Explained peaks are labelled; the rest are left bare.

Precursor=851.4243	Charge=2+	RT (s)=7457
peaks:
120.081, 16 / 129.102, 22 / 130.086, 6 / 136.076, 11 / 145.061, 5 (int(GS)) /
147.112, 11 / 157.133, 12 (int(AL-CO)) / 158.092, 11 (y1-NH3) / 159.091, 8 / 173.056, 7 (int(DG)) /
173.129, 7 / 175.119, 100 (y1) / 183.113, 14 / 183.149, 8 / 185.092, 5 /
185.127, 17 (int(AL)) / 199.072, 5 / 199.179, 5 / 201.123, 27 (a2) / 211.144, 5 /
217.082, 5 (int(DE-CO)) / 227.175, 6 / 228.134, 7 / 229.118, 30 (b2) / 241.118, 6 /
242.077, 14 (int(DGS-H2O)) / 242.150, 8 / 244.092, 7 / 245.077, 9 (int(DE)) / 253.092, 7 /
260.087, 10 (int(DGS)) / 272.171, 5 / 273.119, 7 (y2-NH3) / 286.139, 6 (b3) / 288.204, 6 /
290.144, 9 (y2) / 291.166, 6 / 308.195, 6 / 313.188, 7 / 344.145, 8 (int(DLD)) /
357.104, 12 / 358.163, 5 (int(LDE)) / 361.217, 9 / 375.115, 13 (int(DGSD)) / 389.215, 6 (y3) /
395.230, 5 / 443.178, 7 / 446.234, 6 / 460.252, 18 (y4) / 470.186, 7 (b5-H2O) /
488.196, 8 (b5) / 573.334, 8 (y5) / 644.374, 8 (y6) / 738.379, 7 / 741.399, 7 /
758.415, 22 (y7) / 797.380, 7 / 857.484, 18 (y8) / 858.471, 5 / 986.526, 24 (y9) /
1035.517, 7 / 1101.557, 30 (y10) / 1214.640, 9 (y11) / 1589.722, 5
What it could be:
  IDGSDLDEVNALAVDR 0.99
Chemical formula: C70H116N20O29
Calculated monoisotopic mass: 1700.8217 Da
Precursor mass error: +7.2 ppm
Cleavages seen: 13 of 15
Cleavage: one end was not made by the enzyme
Residues the ladder does not order: I1-D2, S4-D5

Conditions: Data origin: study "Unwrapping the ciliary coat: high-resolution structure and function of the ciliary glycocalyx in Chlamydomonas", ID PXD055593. Taxon: Chlamydomonas reinhardtii. Conditions of this sample: strain: M32; genotype: wild type; material: isolated cilia. Digestion protease: trypsin. Acquisition details: instrument Q Exactive HF, fragmentation HCD.